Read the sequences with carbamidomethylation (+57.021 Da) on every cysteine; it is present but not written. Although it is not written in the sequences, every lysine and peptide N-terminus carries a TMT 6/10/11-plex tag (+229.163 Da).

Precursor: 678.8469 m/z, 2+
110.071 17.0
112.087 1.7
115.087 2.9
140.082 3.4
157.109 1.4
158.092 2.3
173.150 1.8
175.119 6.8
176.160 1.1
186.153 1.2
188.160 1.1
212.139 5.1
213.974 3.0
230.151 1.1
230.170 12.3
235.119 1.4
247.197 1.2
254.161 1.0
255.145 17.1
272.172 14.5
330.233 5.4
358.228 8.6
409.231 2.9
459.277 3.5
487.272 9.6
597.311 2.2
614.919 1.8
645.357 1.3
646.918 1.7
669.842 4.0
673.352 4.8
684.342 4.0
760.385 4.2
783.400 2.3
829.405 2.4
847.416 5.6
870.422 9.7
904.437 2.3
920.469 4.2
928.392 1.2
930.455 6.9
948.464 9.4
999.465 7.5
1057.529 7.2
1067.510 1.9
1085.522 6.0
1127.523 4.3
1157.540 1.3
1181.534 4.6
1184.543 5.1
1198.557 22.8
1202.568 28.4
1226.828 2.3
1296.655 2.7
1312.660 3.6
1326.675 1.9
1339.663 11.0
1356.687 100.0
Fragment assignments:
* 175.119 = y1 +R
* 272.172 = y2 +P
* 409.231 = y3 +H
* 597.311 = y5 +ST
* 684.342 = y6 +S
* 870.422 = y7 +W
* 999.465 = y8 +E
* 358.228 = b1 +Q
* 487.272 = b2 +E
* 673.352 = b3 +W
* 760.385 = b4 +S
* 847.416 = b5 +S
* 948.464 = b6 +T
* 1085.522 = b7 +H
* 157.109 = y1-H2O
* 158.092 = y1-NH3
* 254.161 = y2-H2O
* 255.145 = y2-NH3
* 829.405 = b5-H2O
* 930.455 = b6-H2O
* 1067.510 = b7-H2O
* 330.233 = a1
* 459.277 = a2
* 645.357 = a3
* 920.469 = a6
* 1057.529 = a7
* 669.842 = prec-H2O++
* 1356.687 = prec
* 110.071 = imm H
* 112.087 = imm R-NH3
* 230.170 = intact tag
Candidate sequences:
1. QEWSSTHPR | confident
Formula: C56[13C]4H90N17[15N]O18 | Calculated mass: 1355.6785 Da | Error: +0.5 ppm | Explained intensity: 70% | Bond coverage: 8 of 8 | Organism: Homo sapiens | Observed mass: 1355.679 Da | Order not shown by the fragments: none

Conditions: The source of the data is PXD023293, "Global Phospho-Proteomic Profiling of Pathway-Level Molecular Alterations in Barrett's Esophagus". Source organism: Homo sapiens. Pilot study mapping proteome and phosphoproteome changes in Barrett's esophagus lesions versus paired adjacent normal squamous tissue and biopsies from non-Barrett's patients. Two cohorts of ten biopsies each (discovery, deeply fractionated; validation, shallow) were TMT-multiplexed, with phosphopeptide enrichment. Conditions of this sample: material: esophageal biopsy; multiplexed: Barrett's esophagus, paired adjacent normal and non-Barrett's control biopsies. Proteins were subjected to digestion with trypsin. The instrument was Q Exactive HF-X. These are deconvoluted peaks, so an ion of higher charge, the precursor included, can appear at its 1+ m/z.